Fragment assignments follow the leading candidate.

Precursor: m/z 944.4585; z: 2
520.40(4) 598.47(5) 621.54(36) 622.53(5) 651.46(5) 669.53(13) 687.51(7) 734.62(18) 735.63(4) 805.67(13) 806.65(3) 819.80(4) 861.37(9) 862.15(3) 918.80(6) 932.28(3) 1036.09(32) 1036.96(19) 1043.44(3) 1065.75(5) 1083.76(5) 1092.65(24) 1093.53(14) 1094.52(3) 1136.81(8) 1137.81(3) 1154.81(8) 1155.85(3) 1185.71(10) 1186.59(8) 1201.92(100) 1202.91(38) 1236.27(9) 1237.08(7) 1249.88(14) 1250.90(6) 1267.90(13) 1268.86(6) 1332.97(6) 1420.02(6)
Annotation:
621.54,y(5)
734.62,y(6)
805.67,y(7)
918.80,y(8)
1201.92,y(10)
1332.97,y(11)
1420.02,y(12)
819.80,y(14)++
687.51,b(6)
1083.76,b(9)
1154.81,b(10)
1267.90,b(11)
669.53,b(6)-H2O
1065.75,b(9)-H2O
1136.81,b(10)-H2O
1249.88,b(11)-H2O
622.53,y(5) isotope
735.63,y(6) isotope
806.65,y(7) isotope
1137.81,b(10)-H2O isotope
1155.85,b(10) isotope
1202.91,y(10) isotope
1250.90,b(11)-H2O isotope
1268.86,b(11) isotope
ID: SYFASMPWLALPFSDR
ID confidence: 0.99
Modified residues: none
Formula: C90H126N20O23S
Calculated mass: 1886.9025 Da
Mass error: -0.0 ppm
Intensity explained: 68%
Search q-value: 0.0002
Precursor neutral mass: 1886.902 Da

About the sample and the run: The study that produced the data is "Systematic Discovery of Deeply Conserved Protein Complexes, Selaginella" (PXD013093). Biological source: Selaginella moellendorffii. Peptides were generated by digestion with trypsin. Recorded on Orbitrap Fusion Lumos. Expect fragment mass errors of up to 0.5 m/z.